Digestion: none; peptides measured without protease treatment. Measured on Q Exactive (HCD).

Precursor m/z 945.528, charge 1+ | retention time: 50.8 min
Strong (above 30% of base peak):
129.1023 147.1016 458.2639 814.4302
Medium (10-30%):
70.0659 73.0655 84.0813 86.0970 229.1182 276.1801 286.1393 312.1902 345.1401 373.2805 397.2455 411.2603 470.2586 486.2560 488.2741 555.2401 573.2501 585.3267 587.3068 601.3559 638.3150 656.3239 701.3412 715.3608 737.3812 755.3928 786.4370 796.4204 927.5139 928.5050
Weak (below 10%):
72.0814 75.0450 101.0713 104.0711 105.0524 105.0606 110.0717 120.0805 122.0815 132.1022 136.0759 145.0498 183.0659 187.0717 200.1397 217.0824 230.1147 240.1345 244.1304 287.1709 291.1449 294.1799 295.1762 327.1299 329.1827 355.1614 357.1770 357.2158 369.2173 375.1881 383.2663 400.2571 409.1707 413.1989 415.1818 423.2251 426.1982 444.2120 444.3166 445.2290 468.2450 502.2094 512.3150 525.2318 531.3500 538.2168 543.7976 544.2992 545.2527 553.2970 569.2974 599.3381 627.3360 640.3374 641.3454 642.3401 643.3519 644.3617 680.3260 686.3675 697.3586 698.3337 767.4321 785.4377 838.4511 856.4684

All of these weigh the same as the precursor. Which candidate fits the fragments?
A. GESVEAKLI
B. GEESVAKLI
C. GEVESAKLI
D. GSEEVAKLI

Result: C, GEVESAKLI. Per candidate, the matched b and y ions number 8 for A, 8 for B, 11 for C and 7 for D.

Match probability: 0.99
Matched peaks:
- Imm-V, 72.08
- Imm-K-17, 84.08
- Imm-L/I, 86.10
- y1, 132.10
- b2, 187.07
- b3, 286.14
- int. SAK, 287.17
- y3, 373.28
- int. SAKL, 400.26
- b4, 415.18
- y4, 444.32
- b5, 502.21
- y5, 531.35
- a6, 545.25
- b6-18, 555.24
- b6, 573.25
- b7, 701.34
- a8, 786.44
- b8-18, 796.42
- b8, 814.43
- p-18, 927.51
- p-17, 928.51